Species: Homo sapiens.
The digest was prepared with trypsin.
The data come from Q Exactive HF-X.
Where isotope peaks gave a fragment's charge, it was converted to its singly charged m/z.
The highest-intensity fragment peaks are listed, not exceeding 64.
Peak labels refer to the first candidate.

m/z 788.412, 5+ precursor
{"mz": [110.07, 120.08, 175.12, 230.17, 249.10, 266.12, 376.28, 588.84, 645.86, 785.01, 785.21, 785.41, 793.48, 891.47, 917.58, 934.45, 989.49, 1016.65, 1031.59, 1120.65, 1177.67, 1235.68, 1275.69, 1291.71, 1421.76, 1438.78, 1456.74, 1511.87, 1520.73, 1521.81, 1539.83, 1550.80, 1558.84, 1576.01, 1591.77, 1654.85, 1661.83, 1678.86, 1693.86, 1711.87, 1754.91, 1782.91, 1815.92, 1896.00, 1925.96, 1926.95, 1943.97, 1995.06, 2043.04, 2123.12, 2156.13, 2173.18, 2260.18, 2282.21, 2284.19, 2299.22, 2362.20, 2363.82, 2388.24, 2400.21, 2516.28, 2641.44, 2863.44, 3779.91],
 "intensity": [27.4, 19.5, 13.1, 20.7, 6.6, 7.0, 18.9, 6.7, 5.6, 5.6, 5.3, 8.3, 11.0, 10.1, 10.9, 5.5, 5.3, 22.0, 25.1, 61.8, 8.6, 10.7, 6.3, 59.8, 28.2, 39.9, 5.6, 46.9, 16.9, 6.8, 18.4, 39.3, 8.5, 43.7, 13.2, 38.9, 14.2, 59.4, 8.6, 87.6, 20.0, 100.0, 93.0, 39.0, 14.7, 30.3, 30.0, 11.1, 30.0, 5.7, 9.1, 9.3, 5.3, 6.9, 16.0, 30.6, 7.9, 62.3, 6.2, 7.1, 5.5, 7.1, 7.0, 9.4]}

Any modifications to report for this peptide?
Yes, the peptide carries a TMT 6/10/11-plex tag on the N-terminus, a TMT 6/10/11-plex tag on K1, carbamidomethylation on C6, deamidation on N7 and a TMT 6/10/11-plex tag on K22.

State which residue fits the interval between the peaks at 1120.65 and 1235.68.
The step is 115.03; aspartate (D) has residue mass 115.03 and matches it.

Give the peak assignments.
175.12 is y1 +R | 1120.65 is y8 | 1235.68 is y9 +D | 1421.76 is y10 +W | 1550.80 is y11 +E | 1678.86 is y12 +Q | 1815.92 is y13 +H | 1943.97 is y14 +Q | 2043.04 is y15 +V | 2156.13 is y16 +L | 2284.19 is y18 +GA | 917.58 is b4 | 1016.65 is b5 +V | 588.84 is b6^2 +C[+57.0215] | 1291.71 is b7 +N[+0.9840] | 1438.78 is b8 +F | 1539.83 is b9 +T | 1654.85 is b10 +D | 1711.87 is b11 +G | 1782.91 is b12 +A | 1896.00 is b13 +L | 1995.06 is b14 +V | 2123.12 is b15 +Q | 2260.18 is b16 +H | 2388.24 is b17 +Q | 1661.83 is y12-NH3 | 1925.96 is y14-H2O | 1926.95 is y14-NH3 | 1521.81 is b9-H2O | 1693.86 is b11-H2O | 1754.91 is a12 | 785.01 is prec-NH3^5 | 266.12 is int QH | 110.07 is immonium H | 120.08 is immonium F | 230.17 is intact tag | 785.21 is prec-NH3^5 13C | 785.41 is prec-NH3^5 13C2

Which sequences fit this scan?
[+229.1629]-K[+229.1629]TQTVC[+57.0215]N[+0.9840]FTDGALVQHQEWDGK[+229.1629]ESTITR (98%)